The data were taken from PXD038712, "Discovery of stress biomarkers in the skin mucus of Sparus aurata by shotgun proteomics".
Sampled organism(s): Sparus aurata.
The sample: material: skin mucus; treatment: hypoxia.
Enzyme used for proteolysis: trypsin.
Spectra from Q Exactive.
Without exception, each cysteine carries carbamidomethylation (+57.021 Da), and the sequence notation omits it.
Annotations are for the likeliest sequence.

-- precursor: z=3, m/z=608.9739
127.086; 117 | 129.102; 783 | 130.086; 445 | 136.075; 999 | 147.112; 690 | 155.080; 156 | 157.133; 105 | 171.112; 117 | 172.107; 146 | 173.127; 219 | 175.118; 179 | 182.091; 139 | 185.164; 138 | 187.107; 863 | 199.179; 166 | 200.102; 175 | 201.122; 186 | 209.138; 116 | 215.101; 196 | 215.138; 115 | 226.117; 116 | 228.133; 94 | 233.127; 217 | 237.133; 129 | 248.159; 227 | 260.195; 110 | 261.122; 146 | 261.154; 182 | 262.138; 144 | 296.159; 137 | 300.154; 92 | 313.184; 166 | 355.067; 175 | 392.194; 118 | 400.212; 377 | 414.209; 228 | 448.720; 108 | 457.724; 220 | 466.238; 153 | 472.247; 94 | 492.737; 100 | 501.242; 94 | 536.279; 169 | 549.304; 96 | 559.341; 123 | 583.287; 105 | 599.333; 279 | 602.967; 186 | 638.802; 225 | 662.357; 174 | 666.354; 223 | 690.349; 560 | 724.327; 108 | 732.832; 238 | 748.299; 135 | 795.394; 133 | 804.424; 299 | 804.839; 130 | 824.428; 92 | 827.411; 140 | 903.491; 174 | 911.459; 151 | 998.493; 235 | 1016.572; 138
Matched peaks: 147.112 y1, 248.159 y2, 549.304 y5, 824.428 y7, 911.459 y8, 998.493 y9, 201.122 b2, 472.247 b4, 690.349 b6, 827.411 b7, 414.209 b7²⁺, 457.724 b8²⁺, 501.242 b9²⁺, 638.802 b11²⁺, 732.832 b13²⁺, 129.102 y1-H2O, 130.086 y1-NH3, 448.720 b8-H2O²⁺, 724.327 b13-NH3²⁺, 173.127 a2, 662.357 a6, 602.967 parent-H2O³⁺
Proposed sequence: SIRDFAHSSFQMGLTK, 99%
Modifications: none
Chemical formula: C80H125N23O24S
Precursor mass error: +0.6 ppm
Share of listed intensity explained: 40%
Backbone bonds with an ion: 10 of 15
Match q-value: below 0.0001
Protein: Isocitrate dehydrogenase [NADP] (IDH1, A0A671YFF8)
Location: 193-208
Precursor neutral mass: 1823.900 Da
Order not shown by the fragments: S1-I2, R3-D4, F5-A6, F10-Q11, M12-G13